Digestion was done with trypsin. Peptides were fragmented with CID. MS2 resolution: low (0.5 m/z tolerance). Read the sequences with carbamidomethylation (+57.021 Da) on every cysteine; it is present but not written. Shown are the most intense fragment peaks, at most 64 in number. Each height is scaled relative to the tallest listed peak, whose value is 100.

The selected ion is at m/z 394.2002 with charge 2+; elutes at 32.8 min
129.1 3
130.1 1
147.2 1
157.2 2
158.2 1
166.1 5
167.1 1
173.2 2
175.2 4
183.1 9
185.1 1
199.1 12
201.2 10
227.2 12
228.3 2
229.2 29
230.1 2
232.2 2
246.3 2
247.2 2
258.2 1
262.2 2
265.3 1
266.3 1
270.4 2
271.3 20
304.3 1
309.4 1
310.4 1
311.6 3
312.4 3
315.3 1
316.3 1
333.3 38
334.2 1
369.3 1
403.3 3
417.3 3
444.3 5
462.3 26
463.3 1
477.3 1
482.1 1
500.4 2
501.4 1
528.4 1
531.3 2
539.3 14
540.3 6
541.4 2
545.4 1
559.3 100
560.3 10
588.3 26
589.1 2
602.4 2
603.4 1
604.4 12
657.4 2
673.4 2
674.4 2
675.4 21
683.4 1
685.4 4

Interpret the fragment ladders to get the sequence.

The precursor m/z of 394.2002 at charge 2+ translates to a neutral mass of 786.386 Da.

y ions in order from the C-terminus, measured from water plus a proton (19.018):
y1 175.2: +156.2 = R
y2 232.2: +57.0 = G
y3 333.3: +101.1 = T
y4 462.3: +129.0 = E
y5 559.3: +97.0 = P
y6 674.4: +115.1 = D
The whole peptide (MH+) lies 113.0 above the last y ion, matching L/I

Peptide matched to the spectrum: LDPETGR, computed mass 786.387 Da. Caveat: nothing in these steps tells L from I.

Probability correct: 99%
Explained peaks:
157.2: y1-H2O
175.2: y1
201.2: a2
229.2: b2
232.2: y2
271.3: y5-H2O²⁺
333.3: y3
444.3: y4-H2O
462.3: y4
463.3: y4 M+1
559.3: y5
560.3: y5 M+1
657.4: y6-NH3
674.4: y6